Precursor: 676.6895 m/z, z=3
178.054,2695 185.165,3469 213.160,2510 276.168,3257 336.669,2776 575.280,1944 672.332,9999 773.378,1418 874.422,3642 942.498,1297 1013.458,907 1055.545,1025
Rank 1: LVTEEEVLAAVTTPPSDTR
Match probability: 0.90
Modified residues: none | Precursor error: +2.2 ppm | Explained intensity: 83% | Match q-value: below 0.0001 | Precursor neutral mass: 2027.047 Da
Assignments: y6 (672.332) | y8 (874.422) | a2 (185.165) | y2 (276.168) | y6^2 (336.669) | b2 (213.160) | y5 (575.280) | y7 (773.378)

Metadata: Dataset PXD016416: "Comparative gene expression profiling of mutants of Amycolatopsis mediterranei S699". Source species: Amycolatopsis mediterranei S699. The sample: material: cells. Peptides were generated by digestion with trypsin. Run on Q Exactive.